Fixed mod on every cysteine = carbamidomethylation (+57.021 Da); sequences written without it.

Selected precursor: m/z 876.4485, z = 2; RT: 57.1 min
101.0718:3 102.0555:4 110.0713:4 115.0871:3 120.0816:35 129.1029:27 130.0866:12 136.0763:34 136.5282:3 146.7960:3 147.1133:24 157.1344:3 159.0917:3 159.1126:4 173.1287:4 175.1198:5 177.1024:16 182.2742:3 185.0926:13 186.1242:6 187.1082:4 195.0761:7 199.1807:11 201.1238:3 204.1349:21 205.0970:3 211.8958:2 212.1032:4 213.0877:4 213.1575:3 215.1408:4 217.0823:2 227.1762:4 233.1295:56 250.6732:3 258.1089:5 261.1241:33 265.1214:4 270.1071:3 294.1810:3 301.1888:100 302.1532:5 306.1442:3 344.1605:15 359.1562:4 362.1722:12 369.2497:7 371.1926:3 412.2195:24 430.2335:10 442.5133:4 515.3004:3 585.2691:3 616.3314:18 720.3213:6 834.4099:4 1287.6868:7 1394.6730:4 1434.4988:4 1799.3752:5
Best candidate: GFPYTTQELVSVEPGK 99%
Chemical formula: C80H122N18O26
Precursor mass error: +2.7 ppm
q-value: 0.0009
Peak identities:
- imm(Q), 101.0718
- imm(E), 102.0555
- imm(F), 120.0816
- y1-H2O, 129.1029
- y1-NH3, 130.0866
- imm(Y), 136.0763
- y1, 147.1133
- a2, 177.1024
- y2-H2O, 186.1242
- y2-NH3, 187.1082
- y2, 204.1349
- b2, 205.0970
- internal-PY-CO, 233.1295
- internal-QE, 258.1089
- internal-PY, 261.1241
- internal-YT, 265.1214
- y3, 301.1888
- b3, 302.1532
- internal-PYT-H2O, 344.1605
- internal-TQE, 359.1562
- internal-PYT, 362.1722
- internal-QEL, 371.1926
- y4-H2O, 412.2195
- y4, 430.2335
- y6, 616.3314
- internal-PYTTQE, 720.3213
- y12, 1287.6868

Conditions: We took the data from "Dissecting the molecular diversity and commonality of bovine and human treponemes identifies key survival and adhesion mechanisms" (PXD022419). Experimental condition: material: cell pellet. Digestion: trypsin. The measurements were made on Q Exactive.